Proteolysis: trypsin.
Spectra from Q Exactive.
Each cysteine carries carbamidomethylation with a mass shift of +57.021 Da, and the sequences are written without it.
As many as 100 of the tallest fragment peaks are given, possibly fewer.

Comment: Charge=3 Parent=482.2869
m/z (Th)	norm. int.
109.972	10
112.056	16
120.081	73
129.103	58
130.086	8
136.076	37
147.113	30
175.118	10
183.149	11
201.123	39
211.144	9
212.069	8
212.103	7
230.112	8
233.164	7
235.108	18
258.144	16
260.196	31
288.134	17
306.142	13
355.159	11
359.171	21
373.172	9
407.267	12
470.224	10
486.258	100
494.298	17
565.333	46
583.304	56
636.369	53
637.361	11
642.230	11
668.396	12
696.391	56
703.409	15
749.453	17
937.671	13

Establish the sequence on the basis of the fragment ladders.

The neutral mass of the precursor (m/z 482.2869, 3+) is 1443.839 Da.

y ladder, starting at 19.018 for water plus a proton, read from the C-terminus:
y1 147.113: +128.095 = K
y2 260.196: +113.083 = L/I
y3 407.267: +147.071 = F
y4 494.298: +87.031 = S
y5 565.333: +71.035 = A
y6 636.369: +71.036 = A
y7 749.453: +113.084 = L/I
Last y -> MH+ (whole peptide): 695.39 = a gap of unknown composition

b series from the N-terminal end, starting value H+ (1.007):
b2 258.144: +257.137 = possibly E + K, or R + T
b3 373.172: +115.028 = D
b4 486.258: +113.086 = L/I
b5 583.304: +97.046 = P
b6 696.391: +113.087 = L/I

That gives <gap 257.137>DLPLLAASFLK; these steps do not settle the rest. Each L may be isoleucine.

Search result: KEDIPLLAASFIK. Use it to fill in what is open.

257.137: KE, 257.138 by calculation
Peptide mass: 1443.834 Da (calculated).

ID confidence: confident, 99%
Assignments:
m/z 486.26: b_4
m/z 120.08: F immonium
m/z 129.10: y_1-H2O
m/z 696.39: b_6
m/z 583.30: b_5
m/z 636.37: y_6
m/z 565.33: y_5
m/z 260.20: y_2
m/z 147.11: y_1
m/z 235.11: int SF
m/z 749.45: y_7
m/z 288.13: int ASF-H2O
m/z 494.30: y_4
m/z 258.14: b_2
m/z 306.14: int ASF
m/z 407.27: y_3
m/z 668.40: a_6
m/z 183.15: int IP-CO
m/z 355.16: b_3-H2O
m/z 373.17: b_3
m/z 211.14: int IP
m/z 130.09: y_1-NH3
m/z 230.11: int AAS
m/z 212.10: int AAS-H2O